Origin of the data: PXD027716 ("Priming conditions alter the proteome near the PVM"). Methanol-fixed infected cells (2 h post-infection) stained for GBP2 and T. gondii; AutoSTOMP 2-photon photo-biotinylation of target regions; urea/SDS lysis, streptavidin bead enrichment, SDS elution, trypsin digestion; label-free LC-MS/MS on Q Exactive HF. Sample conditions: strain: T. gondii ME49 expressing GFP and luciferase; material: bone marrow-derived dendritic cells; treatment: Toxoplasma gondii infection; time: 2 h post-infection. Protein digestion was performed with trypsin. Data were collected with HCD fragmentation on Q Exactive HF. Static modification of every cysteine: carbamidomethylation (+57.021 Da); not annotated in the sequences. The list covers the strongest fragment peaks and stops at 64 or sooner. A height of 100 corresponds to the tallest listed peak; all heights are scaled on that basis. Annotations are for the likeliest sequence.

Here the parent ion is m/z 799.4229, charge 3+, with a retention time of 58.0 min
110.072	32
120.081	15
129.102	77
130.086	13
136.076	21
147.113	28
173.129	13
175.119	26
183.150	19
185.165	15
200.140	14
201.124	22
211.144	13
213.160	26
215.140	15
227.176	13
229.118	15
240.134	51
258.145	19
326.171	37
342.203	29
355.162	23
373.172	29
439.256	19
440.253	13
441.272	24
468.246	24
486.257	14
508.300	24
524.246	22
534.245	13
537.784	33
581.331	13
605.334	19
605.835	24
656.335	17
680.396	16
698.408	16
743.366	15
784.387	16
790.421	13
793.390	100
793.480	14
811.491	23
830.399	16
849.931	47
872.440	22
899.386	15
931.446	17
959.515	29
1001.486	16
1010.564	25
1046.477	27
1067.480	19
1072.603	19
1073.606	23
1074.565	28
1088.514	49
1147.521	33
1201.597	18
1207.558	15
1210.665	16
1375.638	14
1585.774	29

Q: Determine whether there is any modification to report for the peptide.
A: None to report.

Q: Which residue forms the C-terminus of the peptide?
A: Lysine, written K.

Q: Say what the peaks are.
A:
- y1 +K, 147.113
- y6, 656.335
- y7 +S, 743.366
- y8 +S, 830.399
- y9 +T, 931.446
- y10 +D, 1046.477
- y11 +T, 1147.521
- y13 +DL, 1375.638
- y15 +PL, 1585.774
- y15 2+, 793.390
- y16 2+ +L, 849.931
- b2 +EK, 258.145
- b3 +D, 373.172
- b4 +I, 486.257
- b6 +LV, 698.408
- b7 +L, 811.491
- y1-H2O, 129.102
- y1-NH3, 130.086
- y15-H2O 2+, 784.387
- b2-H2O, 240.134
- b3-H2O, 355.162
- b4-H2O, 468.246
- b5-H2O, 581.331
- b6-H2O, 680.396
- b7-H2O, 793.480
- int. LP-CO, 183.150
- int. LV-CO, 185.165
- int. DI-CO, 201.124
- int. LP, 211.144
- int. LV, 213.160
- int. LT, 215.140
- int. IL, 227.176
- int. DI, 229.118
- int. PLD, 326.171
- int. DIL, 342.203
- int. LPLD, 439.256
- int. DILV, 441.272
- Imm-H, 110.072

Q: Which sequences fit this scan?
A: {"EKDILVLPLDLTDTSSHEAATK": "99%"}
Probable co-eluting peptide: TPEQCPSVVSLLSESYNPHVR (3+, m/z 800.39): y1 175.119, y4 508.300, y7 872.440, y8 1001.486, y9 1088.514, y10 1201.597